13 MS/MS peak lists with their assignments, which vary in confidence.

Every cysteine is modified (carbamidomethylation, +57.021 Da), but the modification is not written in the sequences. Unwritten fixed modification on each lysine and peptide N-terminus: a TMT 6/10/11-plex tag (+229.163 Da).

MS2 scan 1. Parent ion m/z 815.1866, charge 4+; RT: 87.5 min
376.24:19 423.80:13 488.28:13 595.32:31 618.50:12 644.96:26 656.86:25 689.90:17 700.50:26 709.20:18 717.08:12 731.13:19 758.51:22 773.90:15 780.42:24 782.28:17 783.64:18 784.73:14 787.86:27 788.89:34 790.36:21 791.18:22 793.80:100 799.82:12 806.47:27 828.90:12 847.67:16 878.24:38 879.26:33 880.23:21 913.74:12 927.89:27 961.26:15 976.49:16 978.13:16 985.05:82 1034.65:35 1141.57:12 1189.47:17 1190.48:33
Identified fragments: none
Proposed peptides: no reliable match

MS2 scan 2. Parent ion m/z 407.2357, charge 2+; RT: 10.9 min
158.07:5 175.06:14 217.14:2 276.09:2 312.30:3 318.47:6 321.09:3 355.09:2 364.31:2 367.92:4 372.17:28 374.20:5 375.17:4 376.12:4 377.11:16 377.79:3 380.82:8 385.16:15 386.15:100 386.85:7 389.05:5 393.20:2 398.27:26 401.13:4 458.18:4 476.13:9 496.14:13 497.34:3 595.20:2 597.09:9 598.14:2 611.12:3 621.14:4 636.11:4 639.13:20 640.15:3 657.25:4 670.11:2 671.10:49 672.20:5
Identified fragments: none
Proposed peptides: no reliable match

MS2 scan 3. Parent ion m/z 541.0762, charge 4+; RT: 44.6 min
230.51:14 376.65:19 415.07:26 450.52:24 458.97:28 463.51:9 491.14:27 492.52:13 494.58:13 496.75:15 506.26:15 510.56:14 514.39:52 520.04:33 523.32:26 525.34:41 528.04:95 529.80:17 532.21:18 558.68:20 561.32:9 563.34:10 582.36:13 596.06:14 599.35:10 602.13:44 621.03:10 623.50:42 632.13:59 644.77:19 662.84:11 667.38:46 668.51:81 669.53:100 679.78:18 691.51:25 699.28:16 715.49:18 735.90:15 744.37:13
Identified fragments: 532.21 = y_2, 458.97 = y_6++, 523.32 = y_7++, 494.58 = b_5++, 623.50 = b_7++, 679.78 = b_8++, 715.49 = b_9++ or y_4-NH3
Proposed peptides:
* ASKLEEELAAERK (confidence 70%)

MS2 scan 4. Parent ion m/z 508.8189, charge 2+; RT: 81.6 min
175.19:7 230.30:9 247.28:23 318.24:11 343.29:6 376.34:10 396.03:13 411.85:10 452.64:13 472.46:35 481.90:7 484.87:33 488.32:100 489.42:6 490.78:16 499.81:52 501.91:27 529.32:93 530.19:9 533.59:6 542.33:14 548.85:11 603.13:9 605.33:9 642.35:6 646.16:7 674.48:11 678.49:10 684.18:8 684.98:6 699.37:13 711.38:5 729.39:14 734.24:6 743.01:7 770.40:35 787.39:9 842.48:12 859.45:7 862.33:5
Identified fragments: 175.19 = y_1, 488.32 = y_4, 674.48 = y_6, 343.29 = b_1, 529.32 = b_3, 642.35 = b_4, 729.39 = b_5, 842.48 = b_6, 711.38 = b_5-H2O, 499.81 = prec-H2O++, 489.42 = y_4 isotope, 530.19 = b_3 isotope
Proposed peptides:
* LADLSLR (confidence 90%)
Cleavages seen: 5 of 6
Source protein: WASH complex subunit 3 (Washc3, Q9CR27)
Location: 52-58
Taxon: Mus musculus

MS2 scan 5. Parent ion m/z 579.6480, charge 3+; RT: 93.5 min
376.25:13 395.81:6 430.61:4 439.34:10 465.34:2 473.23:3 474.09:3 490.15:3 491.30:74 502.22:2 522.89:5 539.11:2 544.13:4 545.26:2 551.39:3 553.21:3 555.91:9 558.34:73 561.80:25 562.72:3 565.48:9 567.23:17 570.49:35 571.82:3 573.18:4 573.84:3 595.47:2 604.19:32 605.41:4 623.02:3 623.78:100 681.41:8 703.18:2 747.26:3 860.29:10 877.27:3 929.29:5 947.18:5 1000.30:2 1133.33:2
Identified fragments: none
Proposed peptides: not identified

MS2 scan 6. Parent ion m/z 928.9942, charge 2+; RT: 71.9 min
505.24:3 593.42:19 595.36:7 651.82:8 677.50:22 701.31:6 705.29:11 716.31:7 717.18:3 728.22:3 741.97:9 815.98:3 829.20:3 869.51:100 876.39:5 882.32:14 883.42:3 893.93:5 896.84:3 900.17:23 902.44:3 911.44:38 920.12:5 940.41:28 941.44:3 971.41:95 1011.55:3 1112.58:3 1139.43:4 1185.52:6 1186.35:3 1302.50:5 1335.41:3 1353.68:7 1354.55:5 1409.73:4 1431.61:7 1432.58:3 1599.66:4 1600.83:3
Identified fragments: none
Proposed peptides: none found

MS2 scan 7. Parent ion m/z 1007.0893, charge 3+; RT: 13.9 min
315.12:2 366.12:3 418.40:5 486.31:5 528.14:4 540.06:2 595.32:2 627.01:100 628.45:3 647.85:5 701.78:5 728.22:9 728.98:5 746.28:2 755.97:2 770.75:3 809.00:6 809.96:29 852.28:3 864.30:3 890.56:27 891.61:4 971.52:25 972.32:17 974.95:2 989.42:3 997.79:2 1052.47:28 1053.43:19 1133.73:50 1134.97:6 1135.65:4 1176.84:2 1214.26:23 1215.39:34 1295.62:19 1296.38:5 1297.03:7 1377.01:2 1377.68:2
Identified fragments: none
Proposed peptides: no peptide assigned

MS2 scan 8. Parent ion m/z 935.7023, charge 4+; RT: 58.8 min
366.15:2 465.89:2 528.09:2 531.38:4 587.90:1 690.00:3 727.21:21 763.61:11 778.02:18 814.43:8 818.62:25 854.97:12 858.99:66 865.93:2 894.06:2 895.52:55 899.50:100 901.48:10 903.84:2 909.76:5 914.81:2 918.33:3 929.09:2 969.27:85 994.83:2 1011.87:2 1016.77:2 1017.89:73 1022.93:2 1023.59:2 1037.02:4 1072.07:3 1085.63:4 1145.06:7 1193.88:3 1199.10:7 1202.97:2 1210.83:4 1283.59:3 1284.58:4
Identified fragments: none
Proposed peptides: unidentified

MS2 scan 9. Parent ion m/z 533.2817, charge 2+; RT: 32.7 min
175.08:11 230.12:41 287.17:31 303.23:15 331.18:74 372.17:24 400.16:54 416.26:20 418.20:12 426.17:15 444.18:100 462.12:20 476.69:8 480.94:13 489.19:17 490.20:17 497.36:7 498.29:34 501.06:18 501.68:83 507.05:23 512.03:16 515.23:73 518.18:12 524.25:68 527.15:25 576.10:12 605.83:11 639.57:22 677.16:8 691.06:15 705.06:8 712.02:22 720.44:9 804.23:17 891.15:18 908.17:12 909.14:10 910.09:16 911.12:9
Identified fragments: 175.08 = y_1, 489.19 = y_4, 576.10 = y_5, 705.06 = y_6, 691.06 = b_4, 804.23 = b_5, 891.15 = b_6, 462.12 = a_2, 524.25 = prec-H2O++
Proposed peptides:
* MESNLSR (confidence 85%)
Cleavages seen: 6 of 6
Source protein: PDZ domain-containing protein 2 (Pdzd2, E9Q1M1)
Location: 771-777
Taxon: Mus musculus

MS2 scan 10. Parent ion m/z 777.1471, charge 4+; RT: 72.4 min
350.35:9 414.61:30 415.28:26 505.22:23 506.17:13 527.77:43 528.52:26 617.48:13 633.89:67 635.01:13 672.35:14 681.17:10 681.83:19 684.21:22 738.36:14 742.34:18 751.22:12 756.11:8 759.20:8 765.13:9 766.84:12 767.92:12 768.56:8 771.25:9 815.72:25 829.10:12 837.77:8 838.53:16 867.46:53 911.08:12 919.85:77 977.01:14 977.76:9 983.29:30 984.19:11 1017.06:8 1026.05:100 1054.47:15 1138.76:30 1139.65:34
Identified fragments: none
Proposed peptides: none found

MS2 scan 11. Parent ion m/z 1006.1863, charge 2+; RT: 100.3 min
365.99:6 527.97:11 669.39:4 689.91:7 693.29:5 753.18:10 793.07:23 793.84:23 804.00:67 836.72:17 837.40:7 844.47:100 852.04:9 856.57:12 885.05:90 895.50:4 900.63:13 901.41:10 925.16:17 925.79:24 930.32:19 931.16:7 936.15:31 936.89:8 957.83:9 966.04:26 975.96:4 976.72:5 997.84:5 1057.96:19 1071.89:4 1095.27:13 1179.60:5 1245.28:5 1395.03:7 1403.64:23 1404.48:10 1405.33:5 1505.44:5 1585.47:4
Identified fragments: none
Proposed peptides: not identified

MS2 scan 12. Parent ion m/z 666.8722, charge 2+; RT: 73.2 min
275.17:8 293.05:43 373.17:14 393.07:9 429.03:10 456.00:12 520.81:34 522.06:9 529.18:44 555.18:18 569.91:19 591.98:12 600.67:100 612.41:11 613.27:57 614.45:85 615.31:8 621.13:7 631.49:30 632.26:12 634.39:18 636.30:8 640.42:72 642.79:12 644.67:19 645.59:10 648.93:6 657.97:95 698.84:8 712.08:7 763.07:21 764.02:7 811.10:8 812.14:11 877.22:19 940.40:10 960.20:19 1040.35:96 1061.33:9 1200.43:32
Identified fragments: 373.17 = y_3, 940.40 = y_8, 393.07 = b_1, 621.13 = b_3, 1061.33 = b_7, 657.97 = prec-H2O++
Proposed peptides:
* YEVPLETPR (confidence 75%)

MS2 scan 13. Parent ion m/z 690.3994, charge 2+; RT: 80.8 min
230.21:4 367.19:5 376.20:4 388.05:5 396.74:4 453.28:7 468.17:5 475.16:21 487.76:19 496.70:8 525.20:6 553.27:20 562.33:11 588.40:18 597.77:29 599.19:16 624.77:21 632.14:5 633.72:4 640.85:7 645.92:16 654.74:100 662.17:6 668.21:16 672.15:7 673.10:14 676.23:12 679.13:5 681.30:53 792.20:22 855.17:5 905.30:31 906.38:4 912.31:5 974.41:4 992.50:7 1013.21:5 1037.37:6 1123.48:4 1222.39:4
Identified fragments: 376.20 = y_1, 562.33 = y_2, 1037.37 = y_6, 681.30 = prec-H2O++
Proposed peptides:
* LTGMWWK (confidence 60%)

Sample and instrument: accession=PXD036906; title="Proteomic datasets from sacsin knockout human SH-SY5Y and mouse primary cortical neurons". Biological source: Mus musculus. Protease: trypsin. Frag. method: CID. Fragments were measured at unit resolution, so match them within 0.5 m/z.